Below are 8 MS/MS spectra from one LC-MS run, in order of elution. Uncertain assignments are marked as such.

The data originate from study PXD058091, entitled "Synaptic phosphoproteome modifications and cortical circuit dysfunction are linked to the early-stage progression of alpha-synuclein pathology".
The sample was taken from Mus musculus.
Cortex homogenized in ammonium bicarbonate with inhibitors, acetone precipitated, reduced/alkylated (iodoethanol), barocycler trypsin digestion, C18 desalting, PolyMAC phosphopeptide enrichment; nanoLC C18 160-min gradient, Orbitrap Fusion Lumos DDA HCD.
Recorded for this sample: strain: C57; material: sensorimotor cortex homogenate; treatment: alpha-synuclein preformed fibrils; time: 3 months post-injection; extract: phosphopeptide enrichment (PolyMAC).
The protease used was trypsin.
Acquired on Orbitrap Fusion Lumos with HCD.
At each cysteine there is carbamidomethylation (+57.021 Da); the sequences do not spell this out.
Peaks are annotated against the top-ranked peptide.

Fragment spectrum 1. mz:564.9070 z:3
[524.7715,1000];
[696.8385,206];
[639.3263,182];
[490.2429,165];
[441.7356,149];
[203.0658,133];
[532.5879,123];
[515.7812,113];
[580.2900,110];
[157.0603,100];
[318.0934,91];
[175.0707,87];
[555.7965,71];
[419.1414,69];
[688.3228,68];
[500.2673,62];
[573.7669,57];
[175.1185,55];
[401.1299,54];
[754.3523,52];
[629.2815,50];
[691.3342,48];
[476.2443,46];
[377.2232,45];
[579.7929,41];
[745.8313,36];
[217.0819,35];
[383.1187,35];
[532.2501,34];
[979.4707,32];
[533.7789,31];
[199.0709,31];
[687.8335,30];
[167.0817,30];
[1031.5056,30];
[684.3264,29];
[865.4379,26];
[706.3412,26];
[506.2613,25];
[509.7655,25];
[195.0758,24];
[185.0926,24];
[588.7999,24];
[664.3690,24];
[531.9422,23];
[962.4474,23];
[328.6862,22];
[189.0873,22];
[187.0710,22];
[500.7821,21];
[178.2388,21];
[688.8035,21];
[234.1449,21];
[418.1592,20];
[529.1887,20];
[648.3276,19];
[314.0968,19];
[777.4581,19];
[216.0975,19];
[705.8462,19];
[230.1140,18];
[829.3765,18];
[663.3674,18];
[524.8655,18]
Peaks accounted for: 524.7715: y9-H3PO4(2+), 696.8385: y12-H3PO4(2+), 639.3263: y11-H3PO4(2+), 441.7356: y7(2+), 203.0658: b2, 318.0934: b3, 175.0707: a2, 419.1414: b4, 688.3228: y11(2+), 500.2673: y4, 573.7669: y9(2+), 175.1185: y1, 401.1299: b4-H2O, 754.3523: y13-H3PO4(2+), 629.2815: y10-NH3(2+), 476.2443: y8-H3PO4(2+), 745.8313: y12(2+), 217.0819: int DT, 532.2501: p-H3PO4(3+), 199.0709: int DT-H2O, 865.4379: y7-NH3, 588.7999: y10-H3PO4(2+), 328.6862: y5(2+), 189.0873: int DT-CO, 529.1887: b5-H2O, 230.1140: int TQ
Proposed peptide: SDDTQPS[Phospho]PERPMPR, 99%
Calculated mass: 1691.6974 Da | Cleavages seen: 8 of 13 | Protein: RIMS-binding protein 2 (Rimbp2, A0A571BDA2) | Neutral mass: 1691.699 Da

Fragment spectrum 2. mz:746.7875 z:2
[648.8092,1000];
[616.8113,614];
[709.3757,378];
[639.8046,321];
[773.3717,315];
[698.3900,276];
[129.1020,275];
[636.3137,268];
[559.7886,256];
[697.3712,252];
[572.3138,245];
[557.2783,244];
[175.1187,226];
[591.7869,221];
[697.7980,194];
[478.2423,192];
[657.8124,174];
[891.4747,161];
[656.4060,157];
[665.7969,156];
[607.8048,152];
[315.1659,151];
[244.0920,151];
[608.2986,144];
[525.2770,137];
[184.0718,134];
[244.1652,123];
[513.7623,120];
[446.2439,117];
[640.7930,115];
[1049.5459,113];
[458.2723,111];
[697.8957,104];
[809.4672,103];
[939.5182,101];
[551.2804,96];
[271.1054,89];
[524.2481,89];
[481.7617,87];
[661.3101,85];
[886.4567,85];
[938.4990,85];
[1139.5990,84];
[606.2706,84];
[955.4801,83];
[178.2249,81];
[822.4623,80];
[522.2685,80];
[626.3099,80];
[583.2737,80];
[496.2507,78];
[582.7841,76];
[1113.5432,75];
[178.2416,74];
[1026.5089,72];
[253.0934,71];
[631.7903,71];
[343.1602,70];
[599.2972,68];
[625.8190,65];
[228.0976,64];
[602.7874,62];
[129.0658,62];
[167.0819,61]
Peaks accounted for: 709.3757: y6-CH4SO, 773.3717: y6, 636.3137: y5, 572.3138: y5-CH4SO, 557.2783: y10-H3PO4(2+), 175.1187: y1, 697.7980: p-H3PO4(2+), 478.2423: y8-H3PO4(2+), 315.1659: int NSL, 184.0718: b3-H3PO4, 513.7623: y9-H3PO4(2+), 458.2723: y4-CH4SO, 271.1054: b4-H3PO4, 886.4567: y7, 606.2706: y10(2+), 955.4801: y8-H3PO4, 822.4623: y7-CH4SO, 522.2685: y4, 1113.5432: y10-H3PO4, 1026.5089: y9-H3PO4
Proposed peptide: GGS[Phospho]SAS[Phospho]LHNSLM[Oxidation]R, 99%
Calculated mass: 1491.5579 Da | Cleavages seen: 6 of 12 | Protein: Sodium/potassium/calcium exchanger 2 (Slc24a2, Q8BUN9) | Neutral mass: 1491.560 Da

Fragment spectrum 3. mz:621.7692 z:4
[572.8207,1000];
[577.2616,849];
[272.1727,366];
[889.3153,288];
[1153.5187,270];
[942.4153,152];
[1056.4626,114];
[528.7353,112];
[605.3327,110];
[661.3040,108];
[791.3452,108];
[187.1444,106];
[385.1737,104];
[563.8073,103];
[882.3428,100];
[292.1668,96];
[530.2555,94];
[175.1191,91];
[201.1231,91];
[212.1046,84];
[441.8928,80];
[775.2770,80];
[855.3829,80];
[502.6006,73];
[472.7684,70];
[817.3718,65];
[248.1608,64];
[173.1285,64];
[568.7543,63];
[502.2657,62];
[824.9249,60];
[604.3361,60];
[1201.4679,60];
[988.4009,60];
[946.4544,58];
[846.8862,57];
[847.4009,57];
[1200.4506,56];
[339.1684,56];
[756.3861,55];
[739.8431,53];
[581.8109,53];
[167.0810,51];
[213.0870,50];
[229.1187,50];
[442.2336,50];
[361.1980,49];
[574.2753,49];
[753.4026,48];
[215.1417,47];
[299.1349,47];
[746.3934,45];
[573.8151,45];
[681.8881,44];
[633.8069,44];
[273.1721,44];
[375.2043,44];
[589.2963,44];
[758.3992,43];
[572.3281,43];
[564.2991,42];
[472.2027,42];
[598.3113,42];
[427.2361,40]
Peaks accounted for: 577.2616: y10(2+), 272.1727: y2, 889.3153: b7, 1153.5187: y10, 942.4153: y8, 1056.4626: y9, 528.7353: y9(2+), 661.3040: y5, 187.1444: int TI-CO, 385.1737: y10(3+), 530.2555: y4, 175.1191: y1, 201.1231: int VE-CO, 212.1046: int PN, 775.2770: b6, 855.3829: y7, 568.7543: y10-NH3(2+), 1201.4679: b10-NH3, 988.4009: b8, 846.8862: y15-NH3(2+), 1200.4506: b10-H2O, 739.8431: y13-H2O(2+), 229.1187: int VE, 215.1417: int TI, 299.1349: int PNS, 633.8069: y11(2+)
Proposed peptide: KY[Phospho]SNSDNVETIPNSGHMEEPR, 35%; else KYS[Phospho]NSDNVETIPNSGHMEEPR, 30%; else KYSNS[Phospho]DNVETIPNSGHMEEPR, 30%
Positional isomers that this scan does not fully resolve.
Protein: Metabotropic glycine receptor (Gpr158, Q8C419) | Neutral mass: 2483.048 Da

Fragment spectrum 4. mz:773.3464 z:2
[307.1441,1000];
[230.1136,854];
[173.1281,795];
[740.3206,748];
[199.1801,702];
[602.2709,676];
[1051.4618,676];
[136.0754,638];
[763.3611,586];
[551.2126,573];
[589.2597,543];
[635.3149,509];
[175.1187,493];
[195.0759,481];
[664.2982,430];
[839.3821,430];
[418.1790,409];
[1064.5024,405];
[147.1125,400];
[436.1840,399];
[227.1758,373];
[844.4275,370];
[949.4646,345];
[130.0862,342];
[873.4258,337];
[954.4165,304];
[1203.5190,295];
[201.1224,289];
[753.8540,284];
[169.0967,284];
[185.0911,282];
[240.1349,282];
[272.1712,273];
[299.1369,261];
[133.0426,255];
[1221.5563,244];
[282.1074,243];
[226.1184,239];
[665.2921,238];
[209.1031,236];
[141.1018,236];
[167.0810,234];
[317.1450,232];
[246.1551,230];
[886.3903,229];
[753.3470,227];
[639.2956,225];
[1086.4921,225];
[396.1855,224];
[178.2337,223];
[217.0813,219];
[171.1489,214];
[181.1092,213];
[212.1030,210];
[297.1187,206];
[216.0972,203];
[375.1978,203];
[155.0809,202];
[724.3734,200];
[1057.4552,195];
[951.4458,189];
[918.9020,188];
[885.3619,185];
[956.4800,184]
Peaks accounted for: 740.3206: y6, 199.1801: a2, 1051.4618: y9, 136.0754: Imm-Y, 175.1187: y1, 839.3821: y7, 227.1758: b2, 954.4165: y8, 246.1551: y2, 375.1978: y3
Proposed peptide: LLTS[Phospho]PDVSYDEAR, 85%; else LLT[Phospho]SPDVSYDEAR, 10%
Positional isomers that this scan does not fully resolve.
Calculated mass: 1544.6760 Da | Cleavages seen: 8 of 12 | Protein: Spectrin beta chain, erythrocytic (Sptb, P15508) | Neutral mass: 1544.678 Da

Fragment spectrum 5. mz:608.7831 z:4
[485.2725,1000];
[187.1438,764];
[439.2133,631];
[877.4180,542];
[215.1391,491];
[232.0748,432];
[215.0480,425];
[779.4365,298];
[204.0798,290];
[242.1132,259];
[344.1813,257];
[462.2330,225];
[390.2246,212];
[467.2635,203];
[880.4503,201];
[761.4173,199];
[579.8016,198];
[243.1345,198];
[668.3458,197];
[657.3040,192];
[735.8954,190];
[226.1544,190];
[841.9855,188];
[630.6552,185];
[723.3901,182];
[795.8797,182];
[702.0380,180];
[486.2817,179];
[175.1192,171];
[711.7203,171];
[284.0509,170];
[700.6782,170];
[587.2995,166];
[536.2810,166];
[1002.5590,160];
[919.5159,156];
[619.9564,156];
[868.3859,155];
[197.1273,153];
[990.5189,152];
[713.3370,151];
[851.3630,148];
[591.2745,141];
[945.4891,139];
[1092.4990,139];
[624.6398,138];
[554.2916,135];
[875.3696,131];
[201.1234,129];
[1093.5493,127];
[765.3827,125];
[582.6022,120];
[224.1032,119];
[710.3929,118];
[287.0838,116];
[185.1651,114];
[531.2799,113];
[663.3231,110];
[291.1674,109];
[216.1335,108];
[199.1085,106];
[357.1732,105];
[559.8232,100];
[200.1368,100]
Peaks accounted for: 485.2725: y5, 439.2133: y8(2+), 877.4180: y8, 232.0748: b2, 779.4365: y8-H3PO4, 204.0798: a2, 242.1132: int PGS, 344.1813: int TLE, 390.2246: y8-H3PO4(2+), 467.2635: y5-H2O, 880.4503: y17-H3PO4(2+), 579.8016: y11(2+), 700.6782: y19(3+), 619.9564: y17(3+), 990.5189: y9, 1092.4990: y20-NH3(2+), 554.2916: y6-H3PO4, 224.1032: int PGS-H2O, 531.2799: y10(2+), 291.1674: y3, 216.1335: y2-H2O
Proposed peptide: ACTLELGPHQS[Phospho]PALPKS[Phospho]PPGSK, 85%
Calculated mass: 2431.1008 Da | Cleavages seen: 9 of 21 | Protein: FERM, ARHGEF and pleckstrin domain-containing protein 1 (Farp1, F8VPU2) | Neutral mass: 2431.103 Da

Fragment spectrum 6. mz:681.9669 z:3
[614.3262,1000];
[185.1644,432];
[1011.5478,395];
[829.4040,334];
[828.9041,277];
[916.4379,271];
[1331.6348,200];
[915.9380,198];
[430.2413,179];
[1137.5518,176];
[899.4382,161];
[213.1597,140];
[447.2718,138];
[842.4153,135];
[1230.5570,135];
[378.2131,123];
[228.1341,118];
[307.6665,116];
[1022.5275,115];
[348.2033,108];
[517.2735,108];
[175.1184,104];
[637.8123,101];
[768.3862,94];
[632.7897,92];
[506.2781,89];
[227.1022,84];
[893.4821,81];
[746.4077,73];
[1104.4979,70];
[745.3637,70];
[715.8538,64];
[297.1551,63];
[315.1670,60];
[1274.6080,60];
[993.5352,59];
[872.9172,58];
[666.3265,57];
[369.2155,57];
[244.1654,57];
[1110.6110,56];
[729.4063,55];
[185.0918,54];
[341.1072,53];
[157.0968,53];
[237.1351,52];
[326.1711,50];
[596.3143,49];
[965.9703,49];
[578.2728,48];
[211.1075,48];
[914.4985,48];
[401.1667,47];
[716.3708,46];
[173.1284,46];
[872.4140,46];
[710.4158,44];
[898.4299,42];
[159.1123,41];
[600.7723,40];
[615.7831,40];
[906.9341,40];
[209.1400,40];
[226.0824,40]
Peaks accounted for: 614.3262: y6, 430.2413: y4, 899.4382: y9, 842.4153: y8, 1230.5570: y12-H3PO4, 228.1341: b2, 307.6665: y6(2+), 517.2735: y5, 175.1184: y1, 1104.4979: b11-H3PO4, 745.3637: y7, 297.1551: b3-H2O, 315.1670: b3, 596.3143: y6-H2O, 211.1075: b2-NH3, 615.7831: y12-H3PO4(2+)
Proposed peptide: INSVSSQFS[Phospho]DGPMPSPSAR, 95%
Calculated mass: 2042.8769 Da | Cleavages seen: 9 of 18 | Protein: Receptor-type tyrosine-protein phosphatase N2 (Ptprn2, P80560) | Neutral mass: 2042.879 Da
Apparently also in the isolation window: LVSSPEVGHDEFSTQALAR (3+, m/z 681.68): 213.1597: b2, 893.4821: y8, 1022.5275: y9, 1137.5518: y10, 1274.6080: y11, 1331.6348: y12

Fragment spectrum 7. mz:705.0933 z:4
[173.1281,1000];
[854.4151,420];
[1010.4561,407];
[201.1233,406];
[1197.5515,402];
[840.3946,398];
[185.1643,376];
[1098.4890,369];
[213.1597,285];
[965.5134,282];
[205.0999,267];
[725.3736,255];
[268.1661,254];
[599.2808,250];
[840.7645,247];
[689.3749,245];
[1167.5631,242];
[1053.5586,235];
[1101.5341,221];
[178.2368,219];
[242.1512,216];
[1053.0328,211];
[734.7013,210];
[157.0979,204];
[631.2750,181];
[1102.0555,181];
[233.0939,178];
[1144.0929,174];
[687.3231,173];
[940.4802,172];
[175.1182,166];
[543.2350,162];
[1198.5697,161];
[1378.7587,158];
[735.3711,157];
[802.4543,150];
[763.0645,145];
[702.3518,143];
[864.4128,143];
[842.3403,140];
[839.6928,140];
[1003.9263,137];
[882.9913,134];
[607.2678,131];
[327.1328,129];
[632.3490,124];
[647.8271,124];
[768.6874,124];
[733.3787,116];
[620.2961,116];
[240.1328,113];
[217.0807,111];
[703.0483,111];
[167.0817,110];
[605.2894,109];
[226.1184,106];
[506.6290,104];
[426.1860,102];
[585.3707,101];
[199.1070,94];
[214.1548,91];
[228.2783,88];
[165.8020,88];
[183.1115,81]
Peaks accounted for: 173.1281: a2, 201.1233: b2, 965.5134: y7, 689.3749: y5, 1053.0328: y17(2+), 1144.0929: y19-H3PO4(2+), 175.1182: y1, 1378.7587: y11, 802.4543: y6, 702.3518: y17(3+), 183.1115: b2-H2O
Proposed peptide: TVTMIS[Phospho]PEDEQKGEKVYLYTHLR, 85%
Calculated mass: 2816.3456 Da | Cleavages seen: 7 of 22 | Neutral mass: 2816.344 Da

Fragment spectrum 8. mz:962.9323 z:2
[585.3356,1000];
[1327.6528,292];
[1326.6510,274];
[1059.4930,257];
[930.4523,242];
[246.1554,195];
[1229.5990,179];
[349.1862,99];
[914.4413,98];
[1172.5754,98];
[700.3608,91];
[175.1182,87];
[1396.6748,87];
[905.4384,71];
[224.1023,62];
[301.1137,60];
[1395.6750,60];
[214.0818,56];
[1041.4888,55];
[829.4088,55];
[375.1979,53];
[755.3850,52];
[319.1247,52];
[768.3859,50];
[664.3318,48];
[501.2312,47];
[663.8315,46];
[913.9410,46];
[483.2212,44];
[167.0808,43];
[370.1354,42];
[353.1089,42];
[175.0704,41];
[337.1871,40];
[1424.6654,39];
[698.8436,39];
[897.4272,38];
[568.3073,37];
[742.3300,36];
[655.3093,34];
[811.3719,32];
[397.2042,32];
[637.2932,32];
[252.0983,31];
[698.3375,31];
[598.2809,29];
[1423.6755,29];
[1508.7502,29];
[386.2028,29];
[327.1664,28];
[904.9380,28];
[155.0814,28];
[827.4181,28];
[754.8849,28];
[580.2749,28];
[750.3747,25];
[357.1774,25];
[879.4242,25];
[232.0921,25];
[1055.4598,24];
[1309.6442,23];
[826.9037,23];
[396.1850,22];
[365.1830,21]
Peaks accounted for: 585.3356: y5, 1327.6528: y12 iso1, 1326.6510: y12, 1059.4930: y9, 930.4523: y8, 246.1554: y2, 1229.5990: y11, 914.4413: p-H3PO4(2+) iso1, 1172.5754: y10, 700.3608: y6, 175.1182: y1, 1396.6748: y13-H3PO4 iso1, 301.1137: b4-H2O, 1395.6750: y13-H3PO4, 214.0818: b3-H2O, 1041.4888: y9-H2O, 829.4088: y7, 375.1979: y3, 319.1247: b4, 768.3859: b9-H3PO4, 664.3318: y12(2+) iso1, 501.2312: b6-H3PO4, 663.8315: y12(2+), 913.9410: p-H3PO4(2+), 175.0704: b2, 698.8436: y13-H3PO4(2+) iso1, 897.4272: b10-H3PO4, 568.3073: y5-NH3, 655.3093: b8-H3PO4, 397.2042: int PGLE, 698.3375: y13-H3PO4(2+), 598.2809: b7-H3PO4, 1508.7502: y14-H3PO4, 155.0814: int PG, 754.8849: y14-H3PO4(2+), 232.0921: b3, 826.9037: y16-H3PO4(2+)
Proposed peptide: SSGSLS[Phospho]PGLETEDPLEAR, 99%
Calculated mass: 1923.8463 Da | Cleavages seen: 14 of 17 | Protein: 182 kDa tankyrase-1-binding protein (Tnks1bp1, P58871) | Neutral mass: 1923.850 Da